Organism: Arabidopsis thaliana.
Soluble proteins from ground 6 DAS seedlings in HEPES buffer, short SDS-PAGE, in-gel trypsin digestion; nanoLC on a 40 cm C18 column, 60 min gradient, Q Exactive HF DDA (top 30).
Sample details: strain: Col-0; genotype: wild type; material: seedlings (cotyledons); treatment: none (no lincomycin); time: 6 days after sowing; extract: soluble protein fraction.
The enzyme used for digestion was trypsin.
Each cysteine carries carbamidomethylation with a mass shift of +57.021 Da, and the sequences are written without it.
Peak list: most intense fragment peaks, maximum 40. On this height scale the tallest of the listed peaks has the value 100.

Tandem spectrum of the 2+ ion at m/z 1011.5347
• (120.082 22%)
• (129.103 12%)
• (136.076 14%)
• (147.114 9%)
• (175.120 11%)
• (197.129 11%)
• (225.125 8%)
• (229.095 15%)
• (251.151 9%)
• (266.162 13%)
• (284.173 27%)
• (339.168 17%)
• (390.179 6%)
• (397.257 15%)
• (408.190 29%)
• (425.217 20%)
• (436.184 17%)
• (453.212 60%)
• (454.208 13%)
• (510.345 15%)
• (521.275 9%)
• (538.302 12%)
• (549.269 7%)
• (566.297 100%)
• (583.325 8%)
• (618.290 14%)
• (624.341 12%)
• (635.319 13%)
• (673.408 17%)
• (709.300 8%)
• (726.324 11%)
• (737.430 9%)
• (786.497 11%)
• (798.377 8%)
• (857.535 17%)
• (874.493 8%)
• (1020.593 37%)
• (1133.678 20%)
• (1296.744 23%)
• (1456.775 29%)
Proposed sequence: [Gln->pyro-Glu]-QLNNLCYIYALYLLHK
How sure: confident, 99%
Modified residues: cyclisation to pyroglutamate on the N-terminus
Formula: C96H144N22O24S
Observed mass: 2021.055 Da
Stretches of unproven order: Q1-L2
Matched peaks:
  147.11 y1
  284.17 y2
  397.26 y3
  510.35 y4
  673.41 y5
  786.50 y6
  857.54 y7
  1020.59 y8
  1133.68 y9
  1296.74 y10
  1456.78 y11
  225.13 b2
  339.17 b3
  453.21 b4
  566.30 b5
  726.32 b6
  129.10 y1-H2O
  266.16 y2-H2O
  436.18 b4-NH3
  549.27 b5-NH3
  709.30 b6-NH3
  197.13 a2
  425.22 a4
  538.30 a5
  229.10 int(NN)
  251.15 int(LH)
  136.08 Y immonium